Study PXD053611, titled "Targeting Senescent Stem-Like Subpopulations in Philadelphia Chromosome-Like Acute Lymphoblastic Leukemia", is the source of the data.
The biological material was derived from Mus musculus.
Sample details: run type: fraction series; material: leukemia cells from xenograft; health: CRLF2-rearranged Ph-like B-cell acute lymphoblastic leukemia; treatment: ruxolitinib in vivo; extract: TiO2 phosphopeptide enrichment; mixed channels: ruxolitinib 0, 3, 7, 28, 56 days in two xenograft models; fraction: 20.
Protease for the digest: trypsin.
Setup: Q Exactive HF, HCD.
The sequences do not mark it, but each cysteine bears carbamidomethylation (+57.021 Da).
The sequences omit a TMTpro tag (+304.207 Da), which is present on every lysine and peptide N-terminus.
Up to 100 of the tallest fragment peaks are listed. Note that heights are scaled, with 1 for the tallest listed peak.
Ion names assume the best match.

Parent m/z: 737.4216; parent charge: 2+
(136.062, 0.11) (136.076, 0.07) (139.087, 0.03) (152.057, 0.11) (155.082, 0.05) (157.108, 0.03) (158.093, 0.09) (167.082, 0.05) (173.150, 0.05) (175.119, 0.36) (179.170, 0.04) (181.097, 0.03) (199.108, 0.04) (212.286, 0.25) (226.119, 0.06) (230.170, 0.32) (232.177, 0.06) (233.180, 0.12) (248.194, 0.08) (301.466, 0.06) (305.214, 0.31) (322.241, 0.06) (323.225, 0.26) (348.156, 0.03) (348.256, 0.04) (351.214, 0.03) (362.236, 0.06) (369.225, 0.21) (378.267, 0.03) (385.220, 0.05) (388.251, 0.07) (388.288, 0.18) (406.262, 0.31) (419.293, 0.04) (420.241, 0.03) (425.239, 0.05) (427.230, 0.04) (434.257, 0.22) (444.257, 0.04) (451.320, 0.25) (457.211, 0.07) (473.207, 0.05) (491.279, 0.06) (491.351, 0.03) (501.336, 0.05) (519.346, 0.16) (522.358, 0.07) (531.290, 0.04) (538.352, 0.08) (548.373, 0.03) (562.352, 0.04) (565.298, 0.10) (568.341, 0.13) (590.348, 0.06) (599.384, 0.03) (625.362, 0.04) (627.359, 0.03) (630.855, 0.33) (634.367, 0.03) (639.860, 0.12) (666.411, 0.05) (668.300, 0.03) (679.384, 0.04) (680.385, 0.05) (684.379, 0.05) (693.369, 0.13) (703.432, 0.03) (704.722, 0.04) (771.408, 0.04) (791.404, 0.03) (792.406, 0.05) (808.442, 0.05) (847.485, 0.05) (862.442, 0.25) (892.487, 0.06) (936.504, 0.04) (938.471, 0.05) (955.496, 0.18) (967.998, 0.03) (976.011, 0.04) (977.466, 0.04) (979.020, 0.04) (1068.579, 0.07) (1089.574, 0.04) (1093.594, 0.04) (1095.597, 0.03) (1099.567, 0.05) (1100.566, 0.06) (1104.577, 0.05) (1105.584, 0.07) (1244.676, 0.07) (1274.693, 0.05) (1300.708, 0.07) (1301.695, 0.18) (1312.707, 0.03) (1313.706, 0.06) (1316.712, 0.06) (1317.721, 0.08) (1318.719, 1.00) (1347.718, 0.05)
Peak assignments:
ion	m/z
y1-H2O	157.11
y1-NH3	158.09
y1	175.12
cleaved tag	305.21
a1	378.27
y3-NH3	385.22
b1	406.26
a2	491.35
b2-H2O	501.34
b2	519.35
y5	627.36
y6	684.38
b4	703.43
y7	771.41
b6	847.49
y9-NH3	938.47
y9	955.50
y10	1068.58
Proposed peptide: TLPSSGPQNLR, 0.99
PTMs: only the fixed ones
Formula: C57[13C]7H109N17[15N]2O20
Precursor mass error: +1.0 ppm
Share of listed intensity explained: 21%
Bonds covered: 6 of 10
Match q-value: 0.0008
Protein match: Collagen alpha-1(XIV) chain (Col14a1, Q80X19)
Location: 827-837
Protein's organism: Mus musculus
Measured neutral mass: 1472.829 Da
Order taken from the database: P3-S4, P7-L10